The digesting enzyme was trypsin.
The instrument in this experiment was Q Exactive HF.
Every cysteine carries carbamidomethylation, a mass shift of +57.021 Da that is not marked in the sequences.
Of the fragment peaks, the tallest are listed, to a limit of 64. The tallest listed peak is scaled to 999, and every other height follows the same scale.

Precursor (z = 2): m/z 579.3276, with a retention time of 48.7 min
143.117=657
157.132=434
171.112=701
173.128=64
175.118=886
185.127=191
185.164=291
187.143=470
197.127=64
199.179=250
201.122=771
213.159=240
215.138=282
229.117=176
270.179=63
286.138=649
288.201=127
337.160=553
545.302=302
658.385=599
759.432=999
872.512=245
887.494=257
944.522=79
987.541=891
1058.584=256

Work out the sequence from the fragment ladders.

Given a precursor m/z of 579.3276 and a charge of 2+, the neutral mass equals 1156.641 Da.

y series, reading in from the C-terminus, initial value water plus a proton (19.018):
y1 175.118: +156.100 = R
y2 288.201: +113.083 = L/I
y4 545.302: +257.101 = tentatively A + W, or C(+57.02) + P, or E + Q, order unknown
y5 658.385: +113.083 = L/I
y6 759.432: +101.047 = T
y7 872.512: +113.080 = L/I
y8 987.541: +115.029 = D
y9 1058.584: +71.043 = A
Delta (MH+ - last y): 99.06 = V

b ions in order from the N-terminus, measured from a proton (1.007):
b2 171.112: +170.105 = tentatively A + V, or G + L/I, order unknown
b3 286.138: +115.026 = D

Result: VADLTL[257.101]LR, incomplete where a mass is shown. Read L as L or I.

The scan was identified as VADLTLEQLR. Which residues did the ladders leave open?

- EQ: calculated 257.101, observed 257.101
Whole peptide: calculated 1156.645 Da, measured 1156.641.

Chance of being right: 0.99
Fragment ions:
- a2, 143.12
- b2, 171.11
- y1, 175.12
- int. LT-CO, 187.14
- int. LT-H2O, 197.13
- int. DL-CO, 201.12
- int. LT, 215.14
- int. DL, 229.12
- b3, 286.14
- y2, 288.20
- y4, 545.30
- y5, 658.39
- y6, 759.43
- y7, 872.51
- y8, 987.54
- y9, 1058.58